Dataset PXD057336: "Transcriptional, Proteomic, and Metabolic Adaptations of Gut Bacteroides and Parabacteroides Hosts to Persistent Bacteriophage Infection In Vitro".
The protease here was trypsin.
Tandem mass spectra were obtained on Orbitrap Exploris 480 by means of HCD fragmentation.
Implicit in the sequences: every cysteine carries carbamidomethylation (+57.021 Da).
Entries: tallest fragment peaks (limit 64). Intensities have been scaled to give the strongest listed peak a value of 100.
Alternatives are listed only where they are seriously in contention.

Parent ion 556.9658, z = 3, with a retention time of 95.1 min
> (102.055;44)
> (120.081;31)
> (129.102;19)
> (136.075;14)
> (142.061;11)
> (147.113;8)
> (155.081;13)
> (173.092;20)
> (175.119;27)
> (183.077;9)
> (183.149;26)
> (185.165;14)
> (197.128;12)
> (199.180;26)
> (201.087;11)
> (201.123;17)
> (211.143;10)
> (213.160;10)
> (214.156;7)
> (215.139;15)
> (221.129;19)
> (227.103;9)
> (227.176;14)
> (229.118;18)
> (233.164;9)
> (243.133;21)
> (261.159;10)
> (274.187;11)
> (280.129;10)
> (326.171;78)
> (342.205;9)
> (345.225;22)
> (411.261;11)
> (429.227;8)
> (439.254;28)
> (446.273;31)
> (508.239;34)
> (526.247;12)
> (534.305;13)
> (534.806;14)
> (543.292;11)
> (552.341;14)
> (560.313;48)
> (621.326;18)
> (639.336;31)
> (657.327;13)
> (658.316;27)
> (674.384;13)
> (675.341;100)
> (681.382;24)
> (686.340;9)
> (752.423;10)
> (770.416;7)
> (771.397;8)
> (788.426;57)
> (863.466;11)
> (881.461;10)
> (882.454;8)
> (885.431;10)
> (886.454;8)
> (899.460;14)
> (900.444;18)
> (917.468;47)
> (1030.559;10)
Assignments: y1 = 175.119, y2 = 274.187, y3 = 345.225, y4 = 446.273, y5 = 560.313, y6 = 675.341, y7 = 788.426, y8 = 917.468, y9 = 1030.559, y14^2+ = 770.416, b2 = 201.087, b5 = 526.247, b6 = 639.336, b7 = 752.423, b8 = 881.461, y5-NH3 = 543.292, y6-H2O = 657.327, y6-NH3 = 658.316, y7-NH3 = 771.397, y8-H2O = 899.460, y8-NH3 = 900.444, b2-H2O = 183.077, b3-H2O = 280.129, b5-H2O = 508.239, b6-H2O = 621.326, a1 = 102.055, a2 = 173.092, internal-PI-CO = 183.149, internal-IL-CO = 199.180, internal-ID-CO = 201.123, internal-PI = 211.143, internal-LE-CO = 215.139, internal-IL = 227.176, internal-ID = 229.118, internal-LE = 243.133, internal-PID = 326.171, internal-PIDI = 439.254, internal-PIDIL = 552.341, internal-PIDILE = 681.382
Plausible peptides: {"EAPIDILEIDNTAVR": "99%"}
Matched intensity: 76%
Order taken from the database: P3-D5